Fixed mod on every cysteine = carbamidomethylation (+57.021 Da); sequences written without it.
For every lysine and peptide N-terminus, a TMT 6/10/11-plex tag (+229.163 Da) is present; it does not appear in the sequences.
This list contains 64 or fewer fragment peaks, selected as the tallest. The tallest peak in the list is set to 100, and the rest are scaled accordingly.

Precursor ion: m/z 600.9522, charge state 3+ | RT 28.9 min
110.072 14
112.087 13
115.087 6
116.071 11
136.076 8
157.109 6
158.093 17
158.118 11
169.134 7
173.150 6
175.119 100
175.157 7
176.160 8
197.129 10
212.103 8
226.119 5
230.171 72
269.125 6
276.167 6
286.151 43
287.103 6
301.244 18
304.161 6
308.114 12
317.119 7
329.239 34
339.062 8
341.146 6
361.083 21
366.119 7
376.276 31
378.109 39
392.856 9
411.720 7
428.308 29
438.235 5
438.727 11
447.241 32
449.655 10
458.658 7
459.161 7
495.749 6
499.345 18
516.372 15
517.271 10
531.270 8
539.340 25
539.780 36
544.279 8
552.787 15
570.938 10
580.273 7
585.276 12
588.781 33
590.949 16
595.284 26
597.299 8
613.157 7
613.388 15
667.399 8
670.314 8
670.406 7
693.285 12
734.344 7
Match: VVANSPANADYQER plus a calcium ion in place of two protons (+37.947 Da), site not determined - 90%
Assignments: 175.119 y1 | 304.161 y2 | 595.284 y4 | 329.239 b1 | 428.308 b2 | 499.345 b3 | 613.388 b4 | 157.109 y1-H2O | 158.093 y1-NH3 | 286.151 y2-H2O | 366.119 y5-NH3²⁺ | 458.658 y7-NH3²⁺ | 301.244 a1 | 339.062 int(NAD(+37.95)) | 112.087 R-NH3 immonium | 136.076 Y immonium | 230.171 tag ion | 459.161 y7-NH3²⁺ 13C

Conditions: Sample species: Mus musculus. The sample: strain: C57BL/6 background; material: tibialis anterior muscle; health: mixed: healthy and Duchenne muscular dystrophy models; time: 16 weeks of age; multiplexed genotypes: wild type, mdx, mdx52 (3 mice each); fraction: IEF fraction 45. Enzyme: trypsin. Which instrument and fragmentation? Q Exactive and HCD.